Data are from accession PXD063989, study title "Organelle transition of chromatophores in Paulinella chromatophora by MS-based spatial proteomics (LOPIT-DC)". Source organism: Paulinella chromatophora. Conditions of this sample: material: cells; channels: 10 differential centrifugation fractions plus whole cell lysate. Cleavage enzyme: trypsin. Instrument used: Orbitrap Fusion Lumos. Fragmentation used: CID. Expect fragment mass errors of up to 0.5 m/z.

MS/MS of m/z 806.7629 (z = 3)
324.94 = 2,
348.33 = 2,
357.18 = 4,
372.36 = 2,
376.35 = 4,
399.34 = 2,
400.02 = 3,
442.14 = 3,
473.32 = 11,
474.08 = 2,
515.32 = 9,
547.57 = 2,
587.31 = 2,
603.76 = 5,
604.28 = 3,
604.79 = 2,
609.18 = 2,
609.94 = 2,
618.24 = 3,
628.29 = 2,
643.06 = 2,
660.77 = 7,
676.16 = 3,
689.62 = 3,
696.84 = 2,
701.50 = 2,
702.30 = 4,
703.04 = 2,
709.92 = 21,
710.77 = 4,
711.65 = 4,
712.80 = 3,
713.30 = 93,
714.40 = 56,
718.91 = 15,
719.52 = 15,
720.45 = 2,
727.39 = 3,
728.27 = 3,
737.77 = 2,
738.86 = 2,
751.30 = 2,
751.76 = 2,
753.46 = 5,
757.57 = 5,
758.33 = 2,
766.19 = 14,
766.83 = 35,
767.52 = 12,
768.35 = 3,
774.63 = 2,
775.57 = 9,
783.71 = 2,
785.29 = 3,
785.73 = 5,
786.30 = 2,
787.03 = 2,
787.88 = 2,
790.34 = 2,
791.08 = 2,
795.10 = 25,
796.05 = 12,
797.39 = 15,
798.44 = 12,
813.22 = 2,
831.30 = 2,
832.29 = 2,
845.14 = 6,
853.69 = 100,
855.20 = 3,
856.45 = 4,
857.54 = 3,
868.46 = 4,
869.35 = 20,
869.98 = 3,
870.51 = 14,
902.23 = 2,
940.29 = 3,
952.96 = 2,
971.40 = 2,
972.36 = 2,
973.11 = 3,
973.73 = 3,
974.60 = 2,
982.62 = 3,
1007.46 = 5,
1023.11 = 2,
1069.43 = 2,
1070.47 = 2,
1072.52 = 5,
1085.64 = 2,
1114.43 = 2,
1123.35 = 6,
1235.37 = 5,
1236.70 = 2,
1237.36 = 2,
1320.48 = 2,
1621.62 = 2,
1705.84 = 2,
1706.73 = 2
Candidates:
- [TMT6plex]-VLN[Deamidated]GLEDTYNSLGVPTGPSVR, 95%
Modifications: a TMT 6/10/11-plex tag on the N-terminus and deamidation on N3
Theoretical neutral mass: 2417.2641 Da
Intensity explained: 58%
Bonds covered: 10 of 20
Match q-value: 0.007
Order not shown by the fragments: V1-L2, N3-L5, Y9-N10, G13-V14, P15-T16, G17-R21
Annotation: 515.32 [y5], 713.30 [y7], 869.35 [y9], 982.62 [y10], 1069.43 [y11], 442.14 [b2], 727.39 [b5], 856.45 [b6], 971.40 [b7], 1072.52 [b8], 718.91 [b11(2+)], 775.57 [b12(2+)], 1705.84 [b14], 853.69 [b14(2+)], 709.92 [b11-H2O(2+)], 766.83 [b12-H2O(2+)], 795.10 [b13-H2O(2+)], 714.40 [y7+i], 857.54 [b6+i], 972.36 [b7+i], 1070.47 [y11+i], 1706.73 [b14+i]